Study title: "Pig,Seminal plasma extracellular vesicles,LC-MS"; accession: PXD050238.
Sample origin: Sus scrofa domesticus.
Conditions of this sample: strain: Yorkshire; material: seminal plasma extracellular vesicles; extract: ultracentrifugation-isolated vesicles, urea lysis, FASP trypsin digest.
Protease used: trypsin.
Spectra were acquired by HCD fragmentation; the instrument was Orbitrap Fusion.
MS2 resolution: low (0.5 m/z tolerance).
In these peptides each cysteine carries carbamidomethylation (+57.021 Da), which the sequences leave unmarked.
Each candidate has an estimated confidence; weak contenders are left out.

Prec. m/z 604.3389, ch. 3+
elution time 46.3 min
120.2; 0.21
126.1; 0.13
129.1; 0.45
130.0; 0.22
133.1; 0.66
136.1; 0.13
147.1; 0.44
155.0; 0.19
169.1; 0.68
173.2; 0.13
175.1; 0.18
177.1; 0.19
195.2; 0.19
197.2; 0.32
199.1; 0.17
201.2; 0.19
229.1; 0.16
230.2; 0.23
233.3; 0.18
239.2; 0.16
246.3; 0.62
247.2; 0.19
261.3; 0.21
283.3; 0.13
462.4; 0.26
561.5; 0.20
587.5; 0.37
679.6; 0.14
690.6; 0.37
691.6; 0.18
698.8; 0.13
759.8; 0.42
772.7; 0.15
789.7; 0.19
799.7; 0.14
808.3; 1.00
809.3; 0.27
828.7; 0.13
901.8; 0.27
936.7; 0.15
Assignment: VPPPKDLQFVEVTDVK
ID confidence: confident, 99%
Lower-ranked matches: n/a
Modified residues: none | Monoisotopic mass: 1809.9877 Da | Error: +4.0 ppm | Bond coverage: 8 of 15 | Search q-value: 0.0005 | Measured neutral mass: 1809.995 Da | Order not shown by the fragments: V1-P2, P4-Q8, E11-V12, T13-D14
Ions assigned: 120.2 immonium F | 129.1 y1-H2O | 147.1 y1 | 169.1 a2 | 197.2 b2 | 229.1 y2-NH3 | 246.3 y2 | 462.4 y4 | 561.5 y5 or b10^2+ | 690.6 y6 | 691.6 y6 M+1 | 759.8 y13^2+ | 789.7 y7 | 808.3 y14^2+ | 936.7 y8